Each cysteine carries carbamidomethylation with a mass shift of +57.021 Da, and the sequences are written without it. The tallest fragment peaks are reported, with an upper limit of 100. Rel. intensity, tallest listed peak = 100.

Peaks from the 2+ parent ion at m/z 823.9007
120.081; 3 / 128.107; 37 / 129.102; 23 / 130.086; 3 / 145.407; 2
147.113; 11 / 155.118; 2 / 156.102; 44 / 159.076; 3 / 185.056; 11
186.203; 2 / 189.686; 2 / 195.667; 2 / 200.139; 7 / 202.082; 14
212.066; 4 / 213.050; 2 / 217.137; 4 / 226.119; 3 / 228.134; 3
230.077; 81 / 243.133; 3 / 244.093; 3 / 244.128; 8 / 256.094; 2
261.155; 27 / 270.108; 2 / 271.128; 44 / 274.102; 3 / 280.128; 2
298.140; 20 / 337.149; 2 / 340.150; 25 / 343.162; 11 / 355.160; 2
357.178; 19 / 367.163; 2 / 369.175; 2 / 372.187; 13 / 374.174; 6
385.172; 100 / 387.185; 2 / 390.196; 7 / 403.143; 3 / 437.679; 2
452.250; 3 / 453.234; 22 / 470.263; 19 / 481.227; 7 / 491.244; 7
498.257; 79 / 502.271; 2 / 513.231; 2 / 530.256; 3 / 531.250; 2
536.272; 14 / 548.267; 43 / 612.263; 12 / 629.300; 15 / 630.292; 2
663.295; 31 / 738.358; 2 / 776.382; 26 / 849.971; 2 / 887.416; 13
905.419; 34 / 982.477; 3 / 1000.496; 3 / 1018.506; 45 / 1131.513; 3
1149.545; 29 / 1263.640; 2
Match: (ac)-LDNLMLELDGTENK (prob. 0.99)
Chemical formula: C69H115N17O27S | Precursor mass error: -0.0 ppm | Explained intensity: 84% | Bonds covered: 13 of 13
Fragment assignments:
128.107: a1
129.102: y1-H2O
130.086: y1-NH3
147.113: y1
156.102: b1
159.076: internal GT
200.139: internal NL-CO
202.082: internal DN-CO
228.134: internal NL
230.077: internal DN
243.133: a2
244.093: internal EN
244.128: y2-NH3
256.094: internal DGT-H2O
261.155: y2
271.128: b2
274.102: internal DGT
343.162: internal DNL
357.178: a3
367.163: b3-H2O
372.187: y3-H2O
374.174: internal MLE
385.172: b3
387.185: internal LDGT
390.196: y3
403.143: internal DGTE
470.263: a4
481.227: b4-NH3
491.244: y4
498.257: b4
530.256: y5-H2O
548.267: y5
629.300: b5
663.295: y6
776.382: y7
887.416: y8-H2O
905.419: y8
1000.496: y9-H2O
1018.506: y9
1149.545: y10

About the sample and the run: Taxon: Homo sapiens. Sample details: run type: fraction series; material: post-mortem brain tissue; clinical group: dementia; fraction: ERLIC fraction 15. The enzyme used for digestion was trypsin. Fragmentation method: HCD.